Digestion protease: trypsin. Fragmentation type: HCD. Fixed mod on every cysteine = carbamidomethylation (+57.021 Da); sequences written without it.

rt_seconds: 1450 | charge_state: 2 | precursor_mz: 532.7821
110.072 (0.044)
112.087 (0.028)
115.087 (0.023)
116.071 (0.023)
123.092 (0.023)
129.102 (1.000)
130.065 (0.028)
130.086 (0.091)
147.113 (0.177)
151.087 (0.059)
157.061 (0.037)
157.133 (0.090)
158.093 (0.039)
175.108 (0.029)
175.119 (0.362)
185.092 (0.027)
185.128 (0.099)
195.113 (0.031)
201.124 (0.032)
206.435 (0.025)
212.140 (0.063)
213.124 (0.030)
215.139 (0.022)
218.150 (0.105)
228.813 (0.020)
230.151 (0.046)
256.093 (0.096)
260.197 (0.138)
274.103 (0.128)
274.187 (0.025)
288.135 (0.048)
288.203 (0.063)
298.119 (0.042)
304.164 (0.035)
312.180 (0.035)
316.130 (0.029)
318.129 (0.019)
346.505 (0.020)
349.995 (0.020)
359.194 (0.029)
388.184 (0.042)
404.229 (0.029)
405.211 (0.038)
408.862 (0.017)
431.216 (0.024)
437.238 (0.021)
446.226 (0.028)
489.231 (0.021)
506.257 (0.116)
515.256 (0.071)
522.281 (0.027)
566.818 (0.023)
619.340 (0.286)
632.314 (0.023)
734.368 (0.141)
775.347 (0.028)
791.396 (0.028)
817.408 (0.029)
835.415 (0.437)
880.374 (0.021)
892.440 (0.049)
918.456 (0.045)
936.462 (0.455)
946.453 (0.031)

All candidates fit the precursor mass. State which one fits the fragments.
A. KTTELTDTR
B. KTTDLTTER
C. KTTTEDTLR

B, peptide KTTDLTTER.

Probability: 99%
Peak annotations:
936.462  y8
835.415  y7
175.119  y1
619.340  y5
734.368  y6
506.257  y4
212.140  b2-H2O
230.151  b2
918.456  y8-H2O
388.184  y3-NH3
158.093  y1-NH3
405.211  y3
304.164  y2
213.124  b2-NH3
817.408  y7-H2O
112.087  immonium R-NH3
446.226  b4
431.216  int TTDL
215.139  int LT
489.231  y4-NH3
318.129  int TTD